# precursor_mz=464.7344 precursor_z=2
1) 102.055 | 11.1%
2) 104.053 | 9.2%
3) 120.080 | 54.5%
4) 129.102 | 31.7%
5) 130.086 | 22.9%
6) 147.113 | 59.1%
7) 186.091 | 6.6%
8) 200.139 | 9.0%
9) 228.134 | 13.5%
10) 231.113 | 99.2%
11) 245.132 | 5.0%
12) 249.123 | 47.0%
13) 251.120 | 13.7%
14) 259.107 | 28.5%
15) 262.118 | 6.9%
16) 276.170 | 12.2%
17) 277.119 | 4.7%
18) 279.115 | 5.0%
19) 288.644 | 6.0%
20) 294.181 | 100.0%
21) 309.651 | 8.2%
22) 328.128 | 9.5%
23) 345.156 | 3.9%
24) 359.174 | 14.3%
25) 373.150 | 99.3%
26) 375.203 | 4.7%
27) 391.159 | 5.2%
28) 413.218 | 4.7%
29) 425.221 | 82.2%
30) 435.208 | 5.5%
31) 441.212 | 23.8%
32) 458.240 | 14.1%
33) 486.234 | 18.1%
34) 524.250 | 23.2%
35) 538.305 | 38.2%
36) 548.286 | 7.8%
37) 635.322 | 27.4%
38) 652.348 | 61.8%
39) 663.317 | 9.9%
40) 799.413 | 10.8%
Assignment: EFNLMFK
Conf.: firm, 99%
PTMs: none; Chemical formula: C44H65N9O11S; Theoretical neutral mass: 927.4524 Da; Mass error: +2.0 ppm; Intensity explained: 78%; Cleavages seen: 6 of 6; Observed mass: 927.454 Da; Residues whose order the peaks leave open: none
Ion assignments: 147.11 is y1 +K, 294.18 is y2 +F, 425.22 is y3 +M, 538.31 is y4 +L, 652.35 is y5 +N, 799.41 is y6 +F, 277.12 is b2 +EF, 391.16 is b3 +N, 129.10 is y1-H2O, 130.09 is y1-NH3, 276.17 is y2-H2O, 635.32 is y5-NH3, 259.11 is b2-H2O, 373.15 is b3-H2O, 486.23 is b4-H2O, 102.06 is a1, 249.12 is a2, 200.14 is NL-CO internal, 228.13 is NL internal, 245.13 is LM internal, 251.12 is MF-CO internal, 262.12 is FN internal, 279.12 is MF internal, 359.17 is NLM internal, 375.20 is FNL internal, 104.05 is Imm-M, 120.08 is Imm-F

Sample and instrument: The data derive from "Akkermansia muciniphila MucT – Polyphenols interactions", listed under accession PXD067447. The sample was prepared from Akkermansia muciniphila ATCC BAA-835. Sample conditions: strain: MucT (ATCC BAA-835); material: cells; medium: basal medium; treatment: vehicle control; time: 21 h. Cleaved with trypsin. Setup: Orbitrap Exploris 480, HCD.